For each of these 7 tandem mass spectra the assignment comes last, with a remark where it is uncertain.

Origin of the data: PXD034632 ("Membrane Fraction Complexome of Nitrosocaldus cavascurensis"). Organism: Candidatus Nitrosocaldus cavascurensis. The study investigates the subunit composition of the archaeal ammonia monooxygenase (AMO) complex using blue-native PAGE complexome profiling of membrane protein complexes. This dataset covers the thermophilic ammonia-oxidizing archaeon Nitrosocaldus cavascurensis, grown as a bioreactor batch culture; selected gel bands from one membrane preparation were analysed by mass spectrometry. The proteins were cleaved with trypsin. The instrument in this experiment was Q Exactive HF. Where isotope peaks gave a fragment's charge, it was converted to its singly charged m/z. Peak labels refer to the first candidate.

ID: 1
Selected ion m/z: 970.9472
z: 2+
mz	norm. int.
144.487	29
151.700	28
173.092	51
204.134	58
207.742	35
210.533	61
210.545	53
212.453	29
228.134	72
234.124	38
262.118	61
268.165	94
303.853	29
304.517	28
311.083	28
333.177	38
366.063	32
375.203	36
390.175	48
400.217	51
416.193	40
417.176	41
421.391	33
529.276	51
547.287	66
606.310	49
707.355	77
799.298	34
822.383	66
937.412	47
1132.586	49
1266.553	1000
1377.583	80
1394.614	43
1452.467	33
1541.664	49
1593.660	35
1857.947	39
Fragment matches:
ion	m/z
y2	204.13
y3	333.18
y6	606.31
y7	707.36
y8	822.38
y9	937.41
y12	1266.55
y13	1394.61
y14	1541.66
b2	173.09
b4	400.22
b5	547.29
y13-NH3	1377.58
b3-H2O	268.17
b5-H2O	529.28
internal IN	228.13
internal NF-CO	234.12
internal NF	262.12
internal INF	375.20
internal NFQ	390.18
Rank 1: ATINFQPTMDDTSSVEGK
Probability correct: 99%

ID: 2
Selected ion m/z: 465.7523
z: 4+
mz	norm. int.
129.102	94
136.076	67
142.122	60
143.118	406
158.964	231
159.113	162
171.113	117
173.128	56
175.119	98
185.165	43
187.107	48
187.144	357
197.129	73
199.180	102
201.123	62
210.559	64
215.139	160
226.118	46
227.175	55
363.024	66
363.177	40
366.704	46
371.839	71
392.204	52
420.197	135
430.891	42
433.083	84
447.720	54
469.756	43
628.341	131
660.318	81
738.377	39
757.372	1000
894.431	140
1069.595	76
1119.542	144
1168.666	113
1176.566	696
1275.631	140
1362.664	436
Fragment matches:
ion	m/z
y1	175.12
y6	660.32
y7	757.37
y8	894.43
y8^2	447.72
y10	1119.54
y11	1176.57
y12	1275.63
y13	1362.66
y14^2	738.38
b2	171.11
a2	143.12
internal SV-CO	159.11
internal LS-CO	173.13
internal SV	187.11
internal LT-CO	187.14
internal LT-H2O	197.13
internal IL-CO	199.18
internal LS	201.12
internal LT	215.14
internal PQ	226.12
internal IL	227.18
internal PQH	363.18
internal GPQH	420.20
Rank 1: GILTLSVGPQHPGSGHFR
Probability correct: 99%

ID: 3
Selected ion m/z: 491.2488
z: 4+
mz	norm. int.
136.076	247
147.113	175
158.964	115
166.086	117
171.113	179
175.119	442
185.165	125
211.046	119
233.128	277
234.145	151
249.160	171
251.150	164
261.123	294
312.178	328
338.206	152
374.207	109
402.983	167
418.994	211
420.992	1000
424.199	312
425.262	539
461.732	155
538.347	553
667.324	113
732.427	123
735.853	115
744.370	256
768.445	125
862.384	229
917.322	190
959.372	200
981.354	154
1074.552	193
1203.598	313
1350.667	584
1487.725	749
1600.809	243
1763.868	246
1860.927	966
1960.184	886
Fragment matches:
ion	m/z
y1	175.12
y2	312.18
y3	425.26
y4	538.35
y5^2	338.21
y6	732.43
y9	1074.55
y10	1203.60
y11	1350.67
y12	1487.73
y12^2	744.37
y13	1600.81
y14	1763.87
y15	1860.93
y11-NH3^2	667.32
y12-NH3^2	735.85
a2	171.11
internal PY-CO	233.13
internal IH	251.15
internal PY	261.12
internal PYI	374.21
immonium Y	136.08
Rank 1: TPYIHFENNNGHIIHR
Probability correct: 99%

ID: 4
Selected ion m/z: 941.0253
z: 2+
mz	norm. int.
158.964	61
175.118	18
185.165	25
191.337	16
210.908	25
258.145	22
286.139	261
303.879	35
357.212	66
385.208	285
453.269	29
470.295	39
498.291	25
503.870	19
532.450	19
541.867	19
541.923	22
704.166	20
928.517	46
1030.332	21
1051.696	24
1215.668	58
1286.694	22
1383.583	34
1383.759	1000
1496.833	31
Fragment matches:
ion	m/z
y1	175.12
y8	928.52
y11	1215.67
y12	1286.69
y13	1383.76
y14	1496.83
b3	286.14
b4	385.21
b5	498.29
a3	258.15
a4	357.21
a5	470.30
Rank 1: GDIVIPASSIEQAQIIAR
Probability correct: 90%

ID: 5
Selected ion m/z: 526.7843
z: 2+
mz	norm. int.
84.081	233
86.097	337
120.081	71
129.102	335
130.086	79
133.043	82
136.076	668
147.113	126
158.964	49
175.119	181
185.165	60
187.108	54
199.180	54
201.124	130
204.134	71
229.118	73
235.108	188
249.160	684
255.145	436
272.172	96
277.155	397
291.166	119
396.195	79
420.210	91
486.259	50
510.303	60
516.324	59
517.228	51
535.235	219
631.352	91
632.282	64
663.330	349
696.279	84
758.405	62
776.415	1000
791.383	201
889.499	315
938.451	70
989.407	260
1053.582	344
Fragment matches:
ion	m/z
y1	147.11
y2	204.13
y3	291.17
y4	420.21
y5	535.24
y6	663.33
y7	776.42
y8	889.50
b2	277.16
y1-H2O	129.10
y1-NH3	130.09
y2-NH3	187.11
y5-H2O	517.23
y7-H2O	758.41
a2	249.16
internal LKDE	486.26
immonium K-NH3	84.08
immonium L/I	86.10
immonium Y	136.08
Rank 1: YLLKDESGK
Probability correct: 99%

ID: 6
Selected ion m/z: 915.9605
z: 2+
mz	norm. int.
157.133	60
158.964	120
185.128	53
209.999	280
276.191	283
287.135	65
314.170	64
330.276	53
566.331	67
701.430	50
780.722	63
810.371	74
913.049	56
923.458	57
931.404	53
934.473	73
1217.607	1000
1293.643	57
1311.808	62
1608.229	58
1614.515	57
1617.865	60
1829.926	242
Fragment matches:
ion	m/z
y8	934.47
y10	1217.61
internal TAN	287.14
Rank 1: LDTANVPWSANNPLYR
Probability correct: 60%

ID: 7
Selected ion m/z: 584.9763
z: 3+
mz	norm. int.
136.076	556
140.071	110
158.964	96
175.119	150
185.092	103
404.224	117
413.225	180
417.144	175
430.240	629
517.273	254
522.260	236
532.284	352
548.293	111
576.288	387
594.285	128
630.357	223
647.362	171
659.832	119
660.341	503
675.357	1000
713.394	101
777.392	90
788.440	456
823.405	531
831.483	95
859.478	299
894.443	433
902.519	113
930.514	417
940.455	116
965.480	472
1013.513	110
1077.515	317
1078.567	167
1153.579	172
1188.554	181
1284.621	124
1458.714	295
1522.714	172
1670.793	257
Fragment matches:
ion	m/z
y1	175.12
y3	404.22
y4	532.28
y5	660.34
y6	823.41
y7	894.44
y8	965.48
y9	1078.57
b3	413.23
b4	576.29
b5	675.36
b6	788.44
b7	859.48
b7^2	430.24
b8	930.51
a4	548.29
a5	647.36
a7	831.48
a8	902.52
immonium Y	136.08
Rank 1: RQQYVIAAYQQQTR
Probability correct: 99%